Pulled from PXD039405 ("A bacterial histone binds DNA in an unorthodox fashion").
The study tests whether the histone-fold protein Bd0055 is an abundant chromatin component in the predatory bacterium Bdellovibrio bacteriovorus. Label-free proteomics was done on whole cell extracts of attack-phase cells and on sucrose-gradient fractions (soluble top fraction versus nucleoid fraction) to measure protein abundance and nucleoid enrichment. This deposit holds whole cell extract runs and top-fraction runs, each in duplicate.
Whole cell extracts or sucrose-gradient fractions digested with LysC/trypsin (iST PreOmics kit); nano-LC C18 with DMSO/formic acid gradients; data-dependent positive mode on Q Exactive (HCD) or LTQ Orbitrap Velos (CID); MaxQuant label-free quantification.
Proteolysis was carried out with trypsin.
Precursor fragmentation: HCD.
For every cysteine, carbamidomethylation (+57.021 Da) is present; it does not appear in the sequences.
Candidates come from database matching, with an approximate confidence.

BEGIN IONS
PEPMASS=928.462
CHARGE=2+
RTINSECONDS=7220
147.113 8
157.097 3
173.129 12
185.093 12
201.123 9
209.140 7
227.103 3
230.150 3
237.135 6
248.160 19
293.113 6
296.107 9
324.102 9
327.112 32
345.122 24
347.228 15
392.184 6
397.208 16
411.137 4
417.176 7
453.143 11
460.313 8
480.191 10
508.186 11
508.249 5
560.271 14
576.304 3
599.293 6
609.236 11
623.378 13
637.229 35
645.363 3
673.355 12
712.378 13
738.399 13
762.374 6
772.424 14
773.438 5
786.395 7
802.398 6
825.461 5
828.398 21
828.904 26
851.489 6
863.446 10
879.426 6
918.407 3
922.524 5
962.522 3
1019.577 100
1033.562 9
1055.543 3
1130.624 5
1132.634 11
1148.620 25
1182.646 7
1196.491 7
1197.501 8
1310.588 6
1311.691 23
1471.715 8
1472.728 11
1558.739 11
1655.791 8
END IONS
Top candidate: VTPSCYEPALDYIVTK
Probability: 0.99
Other contenders: none
Modifications: only the fixed ones
Formula: C84H130N18O27S
Calculated monoisotopic mass: 1854.9074 Da
Share of listed intensity explained: 74%
Backbone bonds with an ion: 14 of 15
From protein: Carbamoyl phosphate synthase large subunit (carB, A0A1Z3NB39)
Protein positions: 342-357
Order taken from the database: V1-T2
Ion assignments:
  147.113 y1
  248.160 y2
  347.228 y3
  460.313 y4
  623.378 y5
  738.399 y6
  851.489 y7
  922.524 y8
  1019.577 y9
  1148.620 y10
  1311.691 y11
  1471.715 y12
  1558.739 y13
  1655.791 y14
  828.398 y14^2
  201.123 b2
  230.150 y2-18
  1130.624 y10-18
  173.129 a2
  157.097 internal PS-28
  185.093 internal PS
  227.103 internal EP
  293.113 internal YE
  296.107 internal CY-28
  324.102 internal CY
  327.112 internal PSC-18
  345.122 internal PSC
  392.184 internal LDY
  397.208 internal PALD
  453.143 internal CYE
  508.186 internal PSCY
  560.271 internal PALDY
  637.229 internal PSCYE
  673.355 internal PALDYI
  828.904 y14^2 M+1
  1472.728 y12 M+1